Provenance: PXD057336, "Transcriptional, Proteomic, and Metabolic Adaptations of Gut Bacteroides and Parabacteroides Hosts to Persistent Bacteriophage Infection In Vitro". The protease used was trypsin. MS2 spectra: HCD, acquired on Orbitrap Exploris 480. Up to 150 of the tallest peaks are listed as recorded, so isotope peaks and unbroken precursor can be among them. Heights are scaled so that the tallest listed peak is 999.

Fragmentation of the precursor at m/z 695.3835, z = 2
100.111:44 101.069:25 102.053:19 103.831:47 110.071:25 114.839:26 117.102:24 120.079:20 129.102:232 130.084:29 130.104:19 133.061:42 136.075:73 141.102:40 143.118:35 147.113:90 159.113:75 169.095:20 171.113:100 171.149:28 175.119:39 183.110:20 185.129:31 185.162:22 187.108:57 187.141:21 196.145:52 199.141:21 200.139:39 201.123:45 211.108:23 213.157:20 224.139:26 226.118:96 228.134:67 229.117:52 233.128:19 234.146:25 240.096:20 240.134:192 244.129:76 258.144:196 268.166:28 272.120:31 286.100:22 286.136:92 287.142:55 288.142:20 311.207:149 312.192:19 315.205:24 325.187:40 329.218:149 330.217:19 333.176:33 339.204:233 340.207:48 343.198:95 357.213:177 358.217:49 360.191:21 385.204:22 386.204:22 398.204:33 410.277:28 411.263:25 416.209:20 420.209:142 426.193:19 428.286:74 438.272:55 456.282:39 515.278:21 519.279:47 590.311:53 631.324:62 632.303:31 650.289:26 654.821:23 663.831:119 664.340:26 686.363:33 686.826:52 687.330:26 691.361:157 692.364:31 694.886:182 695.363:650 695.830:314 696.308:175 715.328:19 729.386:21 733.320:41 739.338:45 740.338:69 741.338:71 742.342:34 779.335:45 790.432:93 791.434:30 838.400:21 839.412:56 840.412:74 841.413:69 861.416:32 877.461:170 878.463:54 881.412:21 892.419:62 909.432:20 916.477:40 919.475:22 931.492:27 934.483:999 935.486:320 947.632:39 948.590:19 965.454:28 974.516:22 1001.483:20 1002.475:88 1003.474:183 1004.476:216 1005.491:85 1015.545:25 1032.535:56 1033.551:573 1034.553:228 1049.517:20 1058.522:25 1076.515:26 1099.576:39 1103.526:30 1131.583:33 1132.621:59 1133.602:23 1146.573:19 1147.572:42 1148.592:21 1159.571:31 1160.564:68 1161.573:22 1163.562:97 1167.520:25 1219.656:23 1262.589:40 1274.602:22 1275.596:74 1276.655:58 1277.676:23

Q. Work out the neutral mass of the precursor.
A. 1388.752 Da; that is (m/z − 1.00728) times 2.

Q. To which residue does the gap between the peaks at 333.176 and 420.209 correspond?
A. The gap is 87.033, which matches serine (S), residue mass 87.032.

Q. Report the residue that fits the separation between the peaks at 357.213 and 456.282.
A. The observed gap, 99.069, agrees with the residue mass of valine (V), 99.068.

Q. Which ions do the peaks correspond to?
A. y1 147.11, y3 333.18, y4 420.21, y5 519.28, y6 590.31, y7 691.36, y8 790.43, y9 877.46, y10 934.48, y11 1033.55, y12 1132.62, y13 1219.66, b2 171.11, b3 258.14, b4 357.21, b5 456.28, y1-H2O 129.10, y1-NH3 130.08, y10-H2O 916.48, y11-H2O 1015.55, b3-H2O 240.13, b4-H2O 339.20, b5-H2O 438.27, a2 143.12, a4 329.22, a5 428.29, internal SV-CO 159.11, internal SV 187.11, internal VT 201.12, internal GSV-H2O 226.12, internal GSV 244.13, internal GSVV 343.20, y1-H2O M+1 130.10, b4-H2O M+1 340.21, b4 M+1 358.22, y7 M+1 692.36, y8 M+1 791.43, y9 M+1 878.46, y10 M+1 935.49, y11 M+1 1034.55

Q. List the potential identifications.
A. LGSVVGSVTAVSGEK
Reliability: 0.99
Likely co-fragmented peptide: VQSALLEAM(+15.99)QER, charge 2, m/z 695.85; its peaks: y1 175.12, b2 228.13, b4 386.20, y5 650.29, y6 779.34, y7 892.42